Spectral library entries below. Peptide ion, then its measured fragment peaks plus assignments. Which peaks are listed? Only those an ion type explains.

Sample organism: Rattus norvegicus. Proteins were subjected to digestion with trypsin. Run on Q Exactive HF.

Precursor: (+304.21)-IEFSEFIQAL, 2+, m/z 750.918
[120.081]=68.2 = Imm-F
[172.108]=2.9 = int(QA-CO)
[199.071]=4.7 = int(SE-H2O)
[200.103]=3.9 = int(QA)
[203.139]=2.9 = y_2
[217.082]=3.6 = int(SE)
[233.165]=5.1 = int(FI-CO)
[242.150]=6.4 = int(IQ)
[261.160]=2.0 = int(FI)
[305.214]=3.5 = whole tag
[313.187]=11.2 = y_3-H2O
[314.171]=2.4 = y_3-NH3
[331.198]=2.0 = y_3
[390.303]=3.0 = a_1
[418.298]=12.9 = b_1
[547.341]=16.4 = b_2
[666.415]=2.4 = a_3
[694.409]=19.9 = b_3
[753.446]=1.4 = a_4
[763.431]=13.9 = b_4-H2O
[781.442]=15.7 = b_4
[882.488]=9.2 = a_5
[892.473]=15.1 = b_5-H2O
[910.484]=100.0 = b_5
[1029.558]=14.7 = a_6
[1039.541]=2.7 = b_6-H2O
[1057.552]=56.8 = b_6
[1142.641]=2.0 = a_7
[1170.636]=7.8 = b_7
Confidence: near certain, 99%

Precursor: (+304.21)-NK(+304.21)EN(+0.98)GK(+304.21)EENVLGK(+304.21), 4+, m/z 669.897
[305.214]=13.3 = whole tag
[451.320]=12.2 = y_1
[508.341]=21.6 = y_2
[621.425]=16.7 = y_3
[720.494]=5.5 = y_4
[980.602]=7.5 = b_3
[1095.629]=39.4 = b_4
[1581.944]=30.3 = y_9
[1957.077]=24.5 = b_9
[2028.152]=12.7 = a_10
[2056.147]=18.4 = b_10
[2169.234]=8.5 = b_11
[2676.566]=100.0 = precursor
Confidence: very likely, 95%

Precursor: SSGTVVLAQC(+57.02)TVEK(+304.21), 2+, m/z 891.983
[175.071]=5.2 = b_2
[199.144]=5.1 = int(VV)
[200.103]=3.9 = int(AQ)
[201.123]=5.1 = int(TV)
[213.160]=5.9 = int(VL)
[214.082]=4.8 = b_3-H2O
[305.214]=9.2 = whole tag
[313.187]=4.4 = int(LAQ)
[315.130]=44.0 = b_4-H2O
[333.141]=20.9 = b_4
[345.177]=6.3 = int(SGTV)
[404.214]=11.3 = a_5
[414.198]=61.2 = b_5-H2O
[432.209]=27.9 = b_5
[451.320]=66.8 = y_1
[503.282]=8.4 = a_6
[513.267]=29.1 = b_6-H2O
[531.277]=19.4 = b_6
[562.352]=7.9 = y_2-H2O
[580.362]=82.8 = y_2
[626.352]=13.3 = b_7-H2O
[644.362]=7.0 = b_7
[679.431]=43.6 = y_3
[697.388]=8.4 = b_8-H2O
[715.399]=5.4 = b_8
[762.467]=4.4 = y_4-H2O
[780.479]=60.1 = y_4
[940.509]=86.4 = y_5
[1050.557]=10.4 = y_6-H2O
[1051.544]=34.2 = y_6-NH3
[1068.568]=63.1 = y_6
[1121.592]=7.8 = y_7-H2O
[1139.605]=100.0 = y_7
[1234.675]=5.7 = y_8-H2O
[1252.689]=62.0 = y_8
[1351.758]=25.3 = y_9
Confidence: near certain, 99%